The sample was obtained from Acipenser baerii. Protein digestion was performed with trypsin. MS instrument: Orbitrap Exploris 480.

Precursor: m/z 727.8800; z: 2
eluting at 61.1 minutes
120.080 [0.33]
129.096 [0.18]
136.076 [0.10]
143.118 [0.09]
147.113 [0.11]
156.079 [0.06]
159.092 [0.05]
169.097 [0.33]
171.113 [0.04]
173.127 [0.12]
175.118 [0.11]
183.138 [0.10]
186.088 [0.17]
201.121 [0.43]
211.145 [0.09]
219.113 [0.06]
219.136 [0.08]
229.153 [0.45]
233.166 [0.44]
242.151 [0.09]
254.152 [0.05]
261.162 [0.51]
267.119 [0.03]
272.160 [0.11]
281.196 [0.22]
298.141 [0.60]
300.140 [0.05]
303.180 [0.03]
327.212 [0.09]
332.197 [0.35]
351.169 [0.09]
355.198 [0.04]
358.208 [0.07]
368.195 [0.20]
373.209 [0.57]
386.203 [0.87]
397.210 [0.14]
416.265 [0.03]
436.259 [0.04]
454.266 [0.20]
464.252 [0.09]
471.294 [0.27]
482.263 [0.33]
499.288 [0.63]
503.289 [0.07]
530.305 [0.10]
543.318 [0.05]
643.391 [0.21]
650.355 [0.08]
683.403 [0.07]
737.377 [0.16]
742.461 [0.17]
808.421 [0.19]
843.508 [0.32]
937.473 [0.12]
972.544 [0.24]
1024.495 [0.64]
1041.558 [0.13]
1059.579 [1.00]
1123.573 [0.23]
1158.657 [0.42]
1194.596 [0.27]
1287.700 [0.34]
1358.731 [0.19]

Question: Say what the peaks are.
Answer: y1 147.113, y4 503.289, y5 650.355, y6 737.377, y7 808.421, y8 937.473, y9 1024.495, y10 1123.573, y11 1194.596, b2 261.162, b3 332.197, a2 233.166, Imm-F 120.080

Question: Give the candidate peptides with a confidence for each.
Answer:
  LFAVSEASFENLK - 0.99

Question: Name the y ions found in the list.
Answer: y1, y4, y5, y6, y7, y8, y9, y10 and y11.

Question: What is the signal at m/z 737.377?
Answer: The ion y6 accounts for m/z 737.377: the last 6 residues (SFENLK), charge 1+.

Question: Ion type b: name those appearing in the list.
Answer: b2 and b3.

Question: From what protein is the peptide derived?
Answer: diphthine methyl ester synthase (EOD39_10035, A0A444TYX5, Acipenser ruthenus), residues 209 to 221 (not unique: other genes encoding it, 1).